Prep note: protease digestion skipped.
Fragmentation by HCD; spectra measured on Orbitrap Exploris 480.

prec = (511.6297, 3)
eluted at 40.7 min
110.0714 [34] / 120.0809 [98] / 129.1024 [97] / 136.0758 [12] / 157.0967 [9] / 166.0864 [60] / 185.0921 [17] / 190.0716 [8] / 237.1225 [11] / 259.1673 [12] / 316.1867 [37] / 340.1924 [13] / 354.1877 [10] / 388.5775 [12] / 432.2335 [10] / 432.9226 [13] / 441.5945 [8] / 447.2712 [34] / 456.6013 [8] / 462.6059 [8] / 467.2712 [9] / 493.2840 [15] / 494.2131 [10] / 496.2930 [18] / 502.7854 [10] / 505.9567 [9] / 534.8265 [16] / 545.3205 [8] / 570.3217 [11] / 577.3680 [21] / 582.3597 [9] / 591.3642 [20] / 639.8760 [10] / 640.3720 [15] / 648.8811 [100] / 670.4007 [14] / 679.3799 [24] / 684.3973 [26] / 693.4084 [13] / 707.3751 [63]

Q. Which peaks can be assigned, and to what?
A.
y1 +F: 166.09
y2 +A: 237.12
y12²⁺: 693.41
y12³⁺: 462.61
b3 +FRQ: 432.23
b4 +L: 545.32
b9²⁺: 534.83
b10²⁺ +L: 591.36
b11²⁺ +D: 648.88
b12²⁺ +A: 684.40
b10-H2O²⁺: 582.36
b11-H2O²⁺: 639.88
b11-NH3²⁺: 640.37
precursor-NH3³⁺: 505.96
imm(F): 120.08

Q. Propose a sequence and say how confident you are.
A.
- FRQLAPRAKLDAF (99%)